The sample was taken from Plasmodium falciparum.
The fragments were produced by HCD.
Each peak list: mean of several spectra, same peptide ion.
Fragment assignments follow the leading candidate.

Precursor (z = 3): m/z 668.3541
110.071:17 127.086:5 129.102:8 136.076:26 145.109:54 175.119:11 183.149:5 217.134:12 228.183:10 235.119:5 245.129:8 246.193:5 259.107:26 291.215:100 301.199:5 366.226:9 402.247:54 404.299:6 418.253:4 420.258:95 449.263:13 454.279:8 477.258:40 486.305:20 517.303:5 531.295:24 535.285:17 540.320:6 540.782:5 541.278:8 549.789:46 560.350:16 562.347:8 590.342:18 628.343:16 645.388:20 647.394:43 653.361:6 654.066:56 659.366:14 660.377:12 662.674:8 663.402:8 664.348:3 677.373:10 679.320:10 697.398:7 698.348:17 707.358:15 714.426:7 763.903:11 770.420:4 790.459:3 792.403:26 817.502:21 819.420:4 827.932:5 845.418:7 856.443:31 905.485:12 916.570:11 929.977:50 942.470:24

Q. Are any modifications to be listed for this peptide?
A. Yep: an iTRAQ 4-plex tag on the N-terminus and an iTRAQ 4-plex tag on K14.

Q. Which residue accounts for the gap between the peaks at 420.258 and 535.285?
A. It works out to 115.027, which fits aspartate (D) (residue mass 115.027).

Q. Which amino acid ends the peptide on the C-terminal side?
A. The residue is lysine (K).

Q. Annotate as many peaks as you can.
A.
291.215: y1
420.258: y2
535.285: y3
698.348: y4
845.418: y5
942.470: y6
549.789: y7^2+
707.358: y10^2+
763.903: y11^2+
827.932: y12^2+
856.443: y13^2+
477.258: b3
590.342: b4
677.373: b5
790.459: b6
905.485: b7
531.295: b8^2+
653.361: b10^2+
792.403: b12^2+
402.247: y2-H2O
540.782: y7-H2O^2+
541.278: y7-NH3^2+
819.420: y12-NH3^2+
659.366: b5-H2O
449.263: a3
562.347: a4
662.674: precursor-NH3^3+
217.134: int(PF-CO)
245.129: int(PF)
136.076: imm Y
145.109: whole tag
660.377: b5-H2O 13C

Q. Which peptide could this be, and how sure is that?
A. (itraq4)-FGQLSLDRPFYDEK(itraq4) (prob. 0.99)

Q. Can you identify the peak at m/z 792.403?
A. At m/z 792.403 the ion is b12^2+, which denotes the first 12 residues (FGQLSLDRPFYD), charge 2+.

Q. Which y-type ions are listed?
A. y1, y2, y3, y4, y5, y6, y7, y10, y11, y12 and y13.

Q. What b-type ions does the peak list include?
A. b3, b4, b5, b6, b7, b8, b10 and b12.